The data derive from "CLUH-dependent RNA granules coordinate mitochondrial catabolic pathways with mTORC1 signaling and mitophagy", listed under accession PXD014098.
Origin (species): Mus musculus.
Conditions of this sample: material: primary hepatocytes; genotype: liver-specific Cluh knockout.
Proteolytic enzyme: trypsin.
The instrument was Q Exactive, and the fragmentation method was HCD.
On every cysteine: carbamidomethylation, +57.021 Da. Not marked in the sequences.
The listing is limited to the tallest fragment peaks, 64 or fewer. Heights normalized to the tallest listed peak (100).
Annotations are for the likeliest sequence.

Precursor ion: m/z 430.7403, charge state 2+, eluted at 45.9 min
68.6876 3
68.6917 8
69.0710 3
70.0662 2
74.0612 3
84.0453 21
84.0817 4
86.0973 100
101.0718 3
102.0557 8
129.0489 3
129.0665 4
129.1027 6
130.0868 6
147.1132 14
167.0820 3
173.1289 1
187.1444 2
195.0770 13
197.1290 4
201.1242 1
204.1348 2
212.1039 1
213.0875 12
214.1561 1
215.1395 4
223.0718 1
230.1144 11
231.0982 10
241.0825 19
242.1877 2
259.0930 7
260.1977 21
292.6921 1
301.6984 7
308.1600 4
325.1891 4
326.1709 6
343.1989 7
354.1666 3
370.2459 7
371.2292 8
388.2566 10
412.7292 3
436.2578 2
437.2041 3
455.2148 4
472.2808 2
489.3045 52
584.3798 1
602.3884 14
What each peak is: 147.1132 y(1) +K, 260.1977 y(2) +L, 388.2566 y(3) +Q, 489.3045 y(4) +T, 602.3884 y(5) +I, 301.6984 y(5)^2, 259.0930 b(2) +EE, 129.1027 y(1)-H2O, 130.0868 y(1)-NH3, 242.1877 y(2)-H2O, 370.2459 y(3)-H2O, 371.2292 y(3)-NH3, 472.2808 y(4)-NH3, 584.3798 y(5)-H2O, 292.6921 y(5)-H2O^2, 241.0825 b(2)-H2O, 354.1666 b(3)-H2O, 455.2148 b(4)-H2O, 102.0557 a(1), 231.0982 a(2), 187.1444 internal IT-CO, 197.1290 internal IT-H2O, 212.1039 internal TQ-H2O, 215.1395 internal IT, 230.1144 internal TQ, 325.1891 internal ITQ-H2O, 343.1989 internal ITQ, 74.0612 T immonium, 84.0453 E-H2O immonium, 84.0817 K-NH3 immonium, 86.0973 L/I immonium, 101.0718 Q immonium
Best candidate: EEITQLK
Chance of being right: 0.99
Mods: none; Chemical formula: C37H65N9O14; Calculated mass: 859.4651 Da; Mass error: +1.1 ppm; Intensity explained: 83%; Cleavages seen: 5 of 6; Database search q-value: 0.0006; Protein match: Ribosome-binding protein 1 (Rrbp1, Q99PL5); Residues: 1539-1545; Taxon: Mus musculus; Measured neutral mass: 859.466 Da; Order not shown by the fragments: none